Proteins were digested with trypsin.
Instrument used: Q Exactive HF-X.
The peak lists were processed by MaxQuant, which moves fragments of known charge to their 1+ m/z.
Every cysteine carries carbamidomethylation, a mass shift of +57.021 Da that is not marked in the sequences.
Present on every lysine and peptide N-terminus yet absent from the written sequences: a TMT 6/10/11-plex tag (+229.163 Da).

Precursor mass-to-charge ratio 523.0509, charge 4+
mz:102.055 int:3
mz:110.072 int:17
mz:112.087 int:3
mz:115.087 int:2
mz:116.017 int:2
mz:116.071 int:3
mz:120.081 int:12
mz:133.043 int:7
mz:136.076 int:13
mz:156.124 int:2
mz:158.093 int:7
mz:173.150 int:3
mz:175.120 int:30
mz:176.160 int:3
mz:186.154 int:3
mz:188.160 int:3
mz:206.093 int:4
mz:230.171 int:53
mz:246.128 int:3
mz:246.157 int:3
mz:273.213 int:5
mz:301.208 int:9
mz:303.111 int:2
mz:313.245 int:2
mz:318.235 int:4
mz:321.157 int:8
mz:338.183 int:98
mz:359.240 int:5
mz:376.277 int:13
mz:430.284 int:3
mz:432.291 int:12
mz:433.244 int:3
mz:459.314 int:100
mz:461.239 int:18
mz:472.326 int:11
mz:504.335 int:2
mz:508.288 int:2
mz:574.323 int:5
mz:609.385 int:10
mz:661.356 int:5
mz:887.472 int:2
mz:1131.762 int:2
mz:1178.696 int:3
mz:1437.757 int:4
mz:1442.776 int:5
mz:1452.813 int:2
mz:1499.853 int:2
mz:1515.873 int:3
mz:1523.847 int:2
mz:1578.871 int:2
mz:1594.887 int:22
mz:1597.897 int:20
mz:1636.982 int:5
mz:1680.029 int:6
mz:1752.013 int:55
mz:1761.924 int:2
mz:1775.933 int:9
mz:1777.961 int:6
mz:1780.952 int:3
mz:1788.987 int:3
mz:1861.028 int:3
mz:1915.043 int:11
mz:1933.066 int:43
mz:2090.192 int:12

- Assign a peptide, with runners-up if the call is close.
  * ACISFNKKDYR, probability 99%

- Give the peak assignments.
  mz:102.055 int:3 [?]
mz:110.072 int:17 [?]
mz:112.087 int:3 [imm(R-NH3)]
mz:115.087 int:2 [?]
mz:116.017 int:2 [?]
mz:116.071 int:3 [?]
mz:120.081 int:12 [imm(F)]
mz:133.043 int:7 [imm(C(cam))]
mz:136.076 int:13 [imm(Y)]
mz:156.124 int:2 [?]
mz:158.093 int:7 [y1-NH3]
mz:173.150 int:3 [?]
mz:175.120 int:30 [y1]
mz:176.160 int:3 [?]
mz:186.154 int:3 [?]
mz:188.160 int:3 [?]
mz:206.093 int:4 [?]
mz:230.171 int:53 [intact tag]
mz:246.128 int:3 [?]
mz:246.157 int:3 [?]
mz:273.213 int:5 [a1]
mz:301.208 int:9 [b1]
mz:303.111 int:2 [?]
mz:313.245 int:2 [?]
mz:318.235 int:4 [?]
mz:321.157 int:8 [y2-NH3]
mz:338.183 int:98 [y2]
mz:359.240 int:5 [?]
mz:376.277 int:13 [?]
mz:430.284 int:3 [?]
mz:432.291 int:12 [?]
mz:433.244 int:3 [a2]
mz:459.314 int:100 [?]
mz:461.239 int:18 [b2]
mz:472.326 int:11 [?]
mz:504.335 int:2 [?]
mz:508.288 int:2 [?]
mz:574.323 int:5 [b3]
mz:609.385 int:10 [?]
mz:661.356 int:5 [b4]
mz:887.472 int:2 [?]
mz:1131.762 int:2 [?]
mz:1178.696 int:3 [?]
mz:1437.757 int:4 [?]
mz:1442.776 int:5 [?]
mz:1452.813 int:2 [?]
mz:1499.853 int:2 [?]
mz:1515.873 int:3 [y8]
mz:1523.847 int:2 [?]
mz:1578.871 int:2 [?]
mz:1594.887 int:22 [?]
mz:1597.897 int:20 [?]
mz:1636.982 int:5 [b8]
mz:1680.029 int:6 [?]
mz:1752.013 int:55 [b9]
mz:1761.924 int:2 [?]
mz:1775.933 int:9 [?]
mz:1777.961 int:6 [?]
mz:1780.952 int:3 [?]
mz:1788.987 int:3 [y10]
mz:1861.028 int:3 [?]
mz:1915.043 int:11 [?]
mz:1933.066 int:43 [?]
mz:2090.192 int:12 [?]

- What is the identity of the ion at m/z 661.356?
  m/z 661.356 is b4: the first 4 residues (ACIS), charge 1+.

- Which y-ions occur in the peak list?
  y1, y2, y8 and y10.

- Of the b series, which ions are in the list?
  b1, b2, b3, b4, b8 and b9.

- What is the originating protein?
  RNA polymerase-associated protein CTR9 homolog (CTR9, Q6PD62), residues 170 to 180.